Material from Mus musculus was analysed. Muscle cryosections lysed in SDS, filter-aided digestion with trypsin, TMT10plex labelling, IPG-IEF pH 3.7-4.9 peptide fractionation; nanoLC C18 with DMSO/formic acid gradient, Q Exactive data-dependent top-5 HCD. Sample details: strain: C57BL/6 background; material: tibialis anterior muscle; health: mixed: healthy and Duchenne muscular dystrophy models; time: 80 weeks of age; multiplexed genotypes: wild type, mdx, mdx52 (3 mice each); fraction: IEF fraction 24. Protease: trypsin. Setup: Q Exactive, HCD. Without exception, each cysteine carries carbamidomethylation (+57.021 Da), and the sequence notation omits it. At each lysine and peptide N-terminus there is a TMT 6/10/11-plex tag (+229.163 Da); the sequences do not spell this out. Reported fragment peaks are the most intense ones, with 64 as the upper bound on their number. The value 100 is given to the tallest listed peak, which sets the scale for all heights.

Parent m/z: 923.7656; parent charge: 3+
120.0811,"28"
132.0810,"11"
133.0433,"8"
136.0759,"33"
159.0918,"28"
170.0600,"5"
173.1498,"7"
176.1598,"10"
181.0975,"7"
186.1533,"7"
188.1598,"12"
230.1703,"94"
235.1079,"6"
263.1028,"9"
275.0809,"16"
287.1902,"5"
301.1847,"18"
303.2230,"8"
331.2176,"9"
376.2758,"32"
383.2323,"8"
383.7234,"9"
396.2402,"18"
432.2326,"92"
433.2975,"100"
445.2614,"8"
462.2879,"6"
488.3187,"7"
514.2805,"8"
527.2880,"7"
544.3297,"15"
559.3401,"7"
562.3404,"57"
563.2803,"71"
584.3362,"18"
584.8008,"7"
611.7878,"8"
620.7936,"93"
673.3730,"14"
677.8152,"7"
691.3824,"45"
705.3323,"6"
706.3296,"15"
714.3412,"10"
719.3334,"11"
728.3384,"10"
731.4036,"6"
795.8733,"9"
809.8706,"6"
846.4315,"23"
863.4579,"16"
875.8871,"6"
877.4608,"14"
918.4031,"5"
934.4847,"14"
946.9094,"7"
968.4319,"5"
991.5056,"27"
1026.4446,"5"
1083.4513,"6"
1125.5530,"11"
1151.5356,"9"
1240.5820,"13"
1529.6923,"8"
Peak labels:
376.2758 → y1 +K
433.2975 → y2 +G
562.3404 → y3 +E
691.3824 → y4 +E
877.4608 → y5 +W
934.4847 → y6 +G
991.5056 → y7 +G
1151.5356 → y8 +C
1529.6923 → y12
331.2176 → b1 +T
445.2614 → b3 +GG
301.1847 → b4^2+ +R
863.4579 → b6 +FD
432.2326 → b6^2+
1125.5530 → b8 +FD
563.2803 → b8^2+
1240.5820 → b9 +D
620.7936 → b9^2+
677.8152 → b11^2+ +GG
728.3384 → b12^2+ +T
809.8706 → b13^2+ +Y
918.4031 → b15^2+ +CG
946.9094 → b16^2+ +G
544.3297 → y3-H2O
673.3730 → y4-H2O
584.3362 → b4-NH3
731.4036 → b5-NH3
846.4315 → b6-NH3
611.7878 → b9-H2O^2+
719.3334 → b12-H2O^2+
303.2230 → a1
235.1079 → internal FD-CO
263.1028 → internal FD
275.0809 → internal CGG
120.0811 → Imm-F
133.0433 → Imm-C(cam)
136.0759 → Imm-Y
159.0918 → Imm-W
230.1703 → intact tag
Match: TGGRFDFDDGGTYCGGWEEGK
Conf.: good, 90%
Chemical formula: C115[13C]8H175N29[15N]2O40S
Explained intensity: 83%
Bond coverage: 16 of 20
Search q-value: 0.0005
Organism: Mus musculus